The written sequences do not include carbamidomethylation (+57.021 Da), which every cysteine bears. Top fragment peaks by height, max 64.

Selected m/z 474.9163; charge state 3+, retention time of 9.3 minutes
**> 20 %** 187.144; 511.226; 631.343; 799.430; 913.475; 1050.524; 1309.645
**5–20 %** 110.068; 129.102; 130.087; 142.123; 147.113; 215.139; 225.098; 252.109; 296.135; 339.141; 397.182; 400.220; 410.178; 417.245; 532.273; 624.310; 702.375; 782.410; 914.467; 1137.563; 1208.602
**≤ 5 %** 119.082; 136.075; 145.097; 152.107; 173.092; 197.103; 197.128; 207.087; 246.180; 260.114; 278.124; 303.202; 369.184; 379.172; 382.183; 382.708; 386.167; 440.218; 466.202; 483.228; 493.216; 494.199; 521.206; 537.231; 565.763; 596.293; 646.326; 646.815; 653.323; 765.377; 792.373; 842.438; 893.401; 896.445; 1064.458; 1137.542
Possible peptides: {"ITASHNPAVDNGVK": "firm"}
PTMs: none; Formula: C60H99N19O21; Calculated monoisotopic mass: 1421.7263 Da; Error: +0.5 ppm; Intensity explained: 80%; Bonds covered: 13 of 13; Protein match: Phosphoacetylglucosamine mutase (SMACR_05188, A0A8S8ZSI7); Position in protein: 67-80; Precursor neutral mass: 1421.727 Da; Order taken from the database: none
Peak labels:
129.102	y(1)-H2O
130.087	y(1)-NH3
145.097	internal-TA-CO
147.113	y(1)
152.107	y(3)²⁺
173.092	internal-TA
187.144	a(2)
197.103	internal-SH-CO
197.128	b(2)-H2O
207.087	internal-SH-H2O
215.139	b(2)
225.098	internal-SH
246.180	y(2)
252.109	internal-HN
278.124	internal-ASH-H2O
296.135	internal-ASH
303.202	y(3)
339.141	internal-SHN
386.167	internal-VDNG
397.182	internal-TASH
400.220	y(8)²⁺
410.178	internal-ASHN
417.245	y(4)
532.273	y(5)
596.293	y(12)-NH3²⁺
624.310	b(6)
631.343	y(6)
646.326	y(13)-H2O²⁺
646.815	y(13)-NH3²⁺
702.375	y(7)
782.410	y(8)-NH3
799.430	y(8)
896.445	y(9)-NH3
913.475	y(9)
1050.524	y(10)
1137.563	y(11)
1208.602	y(12)
1309.645	y(13)

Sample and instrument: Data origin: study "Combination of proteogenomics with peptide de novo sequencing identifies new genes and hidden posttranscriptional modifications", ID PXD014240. The sample analysed here came from Sordaria macrospora. Sample details: strain: R19027 (wild type); genotype: wild type; genome: PRJNA391581; material: mycelium; time: 7 days; medium: BMM liquid medium; method: trypsin digestion, pH 8. Protease used: trypsin.